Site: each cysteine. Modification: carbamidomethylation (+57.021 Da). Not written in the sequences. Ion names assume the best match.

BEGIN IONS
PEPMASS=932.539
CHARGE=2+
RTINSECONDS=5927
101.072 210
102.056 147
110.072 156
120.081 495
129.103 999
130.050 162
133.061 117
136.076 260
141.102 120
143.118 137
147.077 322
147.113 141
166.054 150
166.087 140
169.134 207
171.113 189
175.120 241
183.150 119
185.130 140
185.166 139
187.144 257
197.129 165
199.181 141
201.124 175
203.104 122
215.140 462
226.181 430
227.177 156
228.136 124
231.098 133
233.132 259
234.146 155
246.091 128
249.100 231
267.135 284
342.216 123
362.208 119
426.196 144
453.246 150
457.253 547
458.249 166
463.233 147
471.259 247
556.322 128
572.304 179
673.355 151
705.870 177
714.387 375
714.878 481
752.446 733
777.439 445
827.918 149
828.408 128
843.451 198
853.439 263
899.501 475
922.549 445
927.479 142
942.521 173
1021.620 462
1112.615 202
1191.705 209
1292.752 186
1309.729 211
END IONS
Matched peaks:
ion	m/z
y1 +R	175.12
y4 +PNA	457.25
y5 +V	556.32
y7 +PV	752.45
y9 +GL	922.55
y10 +V	1021.62
y12 +GI	1191.71
y13 +T	1292.75
b4	342.22
b5 +E	471.26
b6 +T	572.30
b7 +T	673.36
b9 +GI	843.45
b10 +V	942.52
b5-H2O	453.25
immonium E	102.06
Proposed peptide: GGVKETTGIVGLPVVPNAR
Confidence: confident, 99%
Mods: none
Monoisotopic mass: 1863.0578 Da
Explained intensity: 28%
Cleavages seen: 10 of 18
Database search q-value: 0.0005
Source protein: NADH dehydrogenase [ubiquinone] 1 alpha subcomplex subunit 5 (AXG93_2024s1100, A0A176VJ67)
Residues: 12-30
Taxon: Marchantia polymorpha
Precursor neutral mass: 1863.063 Da

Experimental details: The origin of the sample is Marchantia polymorpha. The sample was digested using trypsin. Fragmentation was carried out by HCD, with Q Exactive as the instrument.